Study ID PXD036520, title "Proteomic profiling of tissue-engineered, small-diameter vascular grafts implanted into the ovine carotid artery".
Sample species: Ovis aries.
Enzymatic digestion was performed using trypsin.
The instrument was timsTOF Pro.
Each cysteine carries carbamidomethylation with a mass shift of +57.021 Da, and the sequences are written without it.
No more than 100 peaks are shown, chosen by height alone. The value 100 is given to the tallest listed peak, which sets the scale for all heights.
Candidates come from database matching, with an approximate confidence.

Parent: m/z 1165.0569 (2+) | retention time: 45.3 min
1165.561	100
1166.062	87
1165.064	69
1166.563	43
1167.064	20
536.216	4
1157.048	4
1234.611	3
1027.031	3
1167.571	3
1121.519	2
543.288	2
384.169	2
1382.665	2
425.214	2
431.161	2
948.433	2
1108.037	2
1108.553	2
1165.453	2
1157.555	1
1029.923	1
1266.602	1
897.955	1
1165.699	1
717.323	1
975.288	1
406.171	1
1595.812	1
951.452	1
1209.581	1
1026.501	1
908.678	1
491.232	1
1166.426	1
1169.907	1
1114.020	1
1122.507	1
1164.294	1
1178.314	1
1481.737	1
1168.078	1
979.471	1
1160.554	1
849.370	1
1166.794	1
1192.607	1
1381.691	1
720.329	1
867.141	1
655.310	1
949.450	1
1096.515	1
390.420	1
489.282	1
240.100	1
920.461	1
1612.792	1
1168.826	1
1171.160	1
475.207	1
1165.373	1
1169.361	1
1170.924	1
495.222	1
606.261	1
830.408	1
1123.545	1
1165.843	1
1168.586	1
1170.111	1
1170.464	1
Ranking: {"NYQEAKDVFLGSFLYEYSR": "99%"}
Modified residues: none | Molecular formula: C108H153N25O33 | Precursor error: -3.0 ppm | Precursor neutral mass: 2328.099 Da
Explained peaks:
| m/z | ion |
|---|---|
| 425.21 | y3 +YSR |
| 717.32 | y5 +YE |
| 830.41 | y6 +L |
| 1121.52 | y9 +GSF |
| 1234.61 | y10 +L |
| 1381.69 | y11 +F |
| 897.96 | y15 2+ |
| 1026.50 | y17 2+ +QE |
| 1108.04 | y18 2+ +Y |
| 406.17 | b3 +NYQ |
| 606.26 | b5 +EA |
| 849.37 | b7 +KD |
| 948.43 | b8 +V |
| 1612.79 | b14 |
| 1165.06 | precursor 2+ |
| 1165.56 | precursor 2+ iso1 |
| 1166.06 | precursor 2+ iso2 |
| 1166.56 | precursor 2+ iso3 |